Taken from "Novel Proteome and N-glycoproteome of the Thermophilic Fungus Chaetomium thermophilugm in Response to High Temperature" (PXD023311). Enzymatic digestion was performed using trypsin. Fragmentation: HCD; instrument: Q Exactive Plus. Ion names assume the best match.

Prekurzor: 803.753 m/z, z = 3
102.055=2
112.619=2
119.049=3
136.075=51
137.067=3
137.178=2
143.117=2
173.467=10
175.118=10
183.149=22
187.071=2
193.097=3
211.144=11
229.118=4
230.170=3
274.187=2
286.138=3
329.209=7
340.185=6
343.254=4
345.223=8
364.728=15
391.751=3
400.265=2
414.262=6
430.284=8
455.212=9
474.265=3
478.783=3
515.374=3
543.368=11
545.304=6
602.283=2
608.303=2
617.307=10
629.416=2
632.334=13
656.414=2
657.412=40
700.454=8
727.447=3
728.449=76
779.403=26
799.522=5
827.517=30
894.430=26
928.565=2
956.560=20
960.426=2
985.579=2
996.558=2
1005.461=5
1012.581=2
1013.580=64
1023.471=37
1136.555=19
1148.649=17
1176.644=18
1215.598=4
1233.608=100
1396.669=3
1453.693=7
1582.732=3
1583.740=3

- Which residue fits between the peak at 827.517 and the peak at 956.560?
  Difference 129.043, in line with glutamate (E) (residue mass 129.043).

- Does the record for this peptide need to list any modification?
  Modified: yes (a TMT 6/10/11-plex tag on the N-terminus).

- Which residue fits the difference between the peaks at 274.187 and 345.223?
  gap=71.036; residue=alanine (A); residue mass=71.037

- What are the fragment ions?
  102.055 imm. E
136.075 imm. Y
175.118 y1+
183.149 int(PL-CO)
187.071 int(EG)
211.144 int(PL)
229.118 int(VE)
230.170 tag ion
274.187 y2+
286.138 int(VEG)
340.185 int(PLE)
343.254 b1+
345.223 y3+
430.284 b2+
455.212 int(PLED)
474.265 y4+
515.374 a3+
543.368 b3+
545.304 y5+
602.283 int(PLEDF)
608.303 y11-H2O++
617.307 y11++
629.416 a4+
632.334 y6+
657.412 b4+
700.454 a5+
728.449 b5+
779.403 y7+
799.522 a6+
827.517 b6+
894.430 y8+
928.565 a7+
956.560 b7+
985.579 a8+
996.558 b8-NH3+
1005.461 y9-H2O+
1013.580 b8+
1023.471 y9+
1136.555 y10+
1148.649 a9+
1176.644 b9+
1215.598 y11-H2O+
1233.608 y11+
1396.669 y12+
1453.693 y13+
1582.732 y14+
1583.740 y14+ isotope

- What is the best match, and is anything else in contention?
  [+229.1629]-LSINAVEGYPLEDFSAEAVR
Reliability: firm, 99%
Lower-ranked matches: n/a

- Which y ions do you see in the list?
  y1, y2, y3, y4, y5, y6, y7, y8, y9, y10, y11, y12, y13 and y14.

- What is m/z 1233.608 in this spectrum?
  That peak, m/z 1233.608, is y11+: the last 11 residues (PLEDFSAEAVR), charge 1+.

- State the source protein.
  ATP synthase subunit delta, mitochondrial (CTHT_0024170, G0S5B0, Chaetomium thermophilum), residues 109 to 128.